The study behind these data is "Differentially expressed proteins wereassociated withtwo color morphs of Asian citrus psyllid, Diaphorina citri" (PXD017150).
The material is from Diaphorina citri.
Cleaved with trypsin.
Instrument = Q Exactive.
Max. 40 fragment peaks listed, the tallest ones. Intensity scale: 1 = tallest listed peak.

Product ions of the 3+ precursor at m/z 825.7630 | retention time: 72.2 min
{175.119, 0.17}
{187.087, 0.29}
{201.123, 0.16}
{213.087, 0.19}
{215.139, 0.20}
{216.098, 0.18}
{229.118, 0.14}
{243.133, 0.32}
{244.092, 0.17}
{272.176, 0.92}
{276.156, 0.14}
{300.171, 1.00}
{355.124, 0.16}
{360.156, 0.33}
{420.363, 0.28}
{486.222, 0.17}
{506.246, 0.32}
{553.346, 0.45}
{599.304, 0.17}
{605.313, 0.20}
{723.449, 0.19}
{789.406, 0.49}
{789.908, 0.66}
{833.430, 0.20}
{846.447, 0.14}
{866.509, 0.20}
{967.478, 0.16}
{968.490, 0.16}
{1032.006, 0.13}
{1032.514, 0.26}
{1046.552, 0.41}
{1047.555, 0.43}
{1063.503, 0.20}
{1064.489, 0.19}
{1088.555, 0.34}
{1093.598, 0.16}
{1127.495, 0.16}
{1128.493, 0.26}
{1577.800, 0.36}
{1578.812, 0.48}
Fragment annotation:
| m/z | ion |
|---|---|
| 272.176 | a2 |
| 276.156 | y2 |
| 300.171 | b2 |
| 486.222 | int(LEEN) |
| 506.246 | y4 |
| 605.313 | y5 |
| 789.406 | y14²⁺ |
| 789.908 | y14²⁺ iso1 |
| 833.430 | y7 |
| 967.478 | y17²⁺ |
| 1032.006 | y18²⁺ |
| 1032.514 | y18²⁺ iso1 |
| 1088.555 | y19²⁺ |
| 1577.800 | y14 |
| 1578.812 | y14 iso1 |
Peptide call: LWLEENLPGSDKFIEVVTEEK
Confidence: 0.90
Modifications: none; Chemical formula: C113H175N25O37; Calculated monoisotopic mass: 2474.2581 Da; Precursor mass error: +3.7 ppm; Bond coverage: 8 of 20; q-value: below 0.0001; Source protein: MICOS complex subunit MIC60 (LOC103516929, A0A3Q0J999); Residues: 73-93; Species: Diaphorina citri; Observed mass: 2474.267 Da; Stretches of unproven order: L1-W2, E5-L7, P8-I14, E15-V16, T18-E19, E20-K21